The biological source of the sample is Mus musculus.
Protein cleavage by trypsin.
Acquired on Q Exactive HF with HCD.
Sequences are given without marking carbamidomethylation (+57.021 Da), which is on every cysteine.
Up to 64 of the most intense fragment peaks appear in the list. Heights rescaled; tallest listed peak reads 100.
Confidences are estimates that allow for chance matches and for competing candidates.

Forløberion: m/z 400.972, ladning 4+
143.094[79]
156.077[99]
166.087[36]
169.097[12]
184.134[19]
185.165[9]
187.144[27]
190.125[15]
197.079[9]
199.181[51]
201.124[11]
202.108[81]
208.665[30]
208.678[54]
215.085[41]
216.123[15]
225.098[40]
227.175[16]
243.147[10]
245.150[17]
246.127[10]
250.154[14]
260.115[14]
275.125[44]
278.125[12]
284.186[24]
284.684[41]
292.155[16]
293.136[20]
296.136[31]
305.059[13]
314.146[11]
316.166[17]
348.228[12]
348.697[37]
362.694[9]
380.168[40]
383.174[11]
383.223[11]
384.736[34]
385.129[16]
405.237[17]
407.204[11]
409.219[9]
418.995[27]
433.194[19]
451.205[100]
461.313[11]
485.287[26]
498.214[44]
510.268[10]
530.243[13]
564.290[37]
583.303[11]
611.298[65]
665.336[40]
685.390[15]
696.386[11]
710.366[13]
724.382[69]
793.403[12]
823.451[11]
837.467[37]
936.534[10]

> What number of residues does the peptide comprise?
The peptide is 14 residues long.

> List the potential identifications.
LLSHCLLVTLASHH (prob. 0.99)

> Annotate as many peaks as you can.
y1 156.077, y2 293.136, y3 380.168, y4 451.205, y5 564.290, y6 665.336, b2 227.175, b5 611.298, b6 724.382, b6^2+ 362.694, b7 837.467, b8 936.534, y2-H2O 275.125, y4-H2O 433.194, a2 199.181, a5 583.303, a6 696.386, internal ASH-H2O 278.125, internal ASH 296.136, internal SHC 385.129, internal LASH 409.219, internal LSHC 498.214

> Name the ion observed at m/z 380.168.
The ion y3 gives the peak at m/z 380.168; it corresponds to the last 3 residues (SHH), charge 1+.